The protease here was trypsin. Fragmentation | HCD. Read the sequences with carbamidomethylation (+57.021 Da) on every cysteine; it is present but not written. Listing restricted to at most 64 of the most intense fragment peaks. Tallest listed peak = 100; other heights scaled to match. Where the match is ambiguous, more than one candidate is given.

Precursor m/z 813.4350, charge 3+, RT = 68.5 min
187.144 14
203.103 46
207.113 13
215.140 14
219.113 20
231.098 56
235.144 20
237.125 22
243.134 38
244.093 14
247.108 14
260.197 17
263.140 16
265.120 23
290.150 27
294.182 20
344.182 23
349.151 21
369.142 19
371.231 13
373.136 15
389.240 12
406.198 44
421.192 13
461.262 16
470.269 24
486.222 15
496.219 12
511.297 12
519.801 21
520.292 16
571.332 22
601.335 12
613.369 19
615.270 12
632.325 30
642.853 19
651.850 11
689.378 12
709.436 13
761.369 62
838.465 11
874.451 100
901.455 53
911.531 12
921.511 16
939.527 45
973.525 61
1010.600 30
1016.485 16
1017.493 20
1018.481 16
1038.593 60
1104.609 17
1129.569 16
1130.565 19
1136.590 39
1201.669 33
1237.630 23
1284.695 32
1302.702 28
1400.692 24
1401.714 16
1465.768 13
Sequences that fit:
1. TELIRPQTVYTYVLENEELK [99%]
Modified residues: none; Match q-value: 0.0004; Order taken from the database: T1-E2, I4-R5, P6-T8, N16-E17, L19-K20
Peaks accounted for: y7 874.451; y6 761.369; y8 973.525; b9 1038.593; b2 231.098; a2 203.103; b8 939.527; y9 1136.590; int(EL) 243.134; b10 1201.669; b11-H2O 1284.695; a9 1010.600; y5 632.325; b11 1302.702; b8 2+ 470.269; y11 1400.692; y10 1237.630; int(YT) 265.120; b3 344.182; int(YT-CO) 237.125; b9 2+ 519.801; int(VY-CO) 235.144; b5 613.369; b11-H2O 2+ 642.853; y2 260.197; y18 2+ 1104.609; b8-H2O 921.511; int(VY) 263.140; b8-H2O 2+ 461.262; int(ENE) 373.136; int(LENE) 486.222; int(EL-CO) 215.140; int(YT-H2O) 247.108; int(EN) 244.093; y3-H2O 371.231; b12 1465.768; a8 911.531; b10 2+ 601.335; b9-NH3 2+ 511.297; y3 389.240; b11 2+ 651.850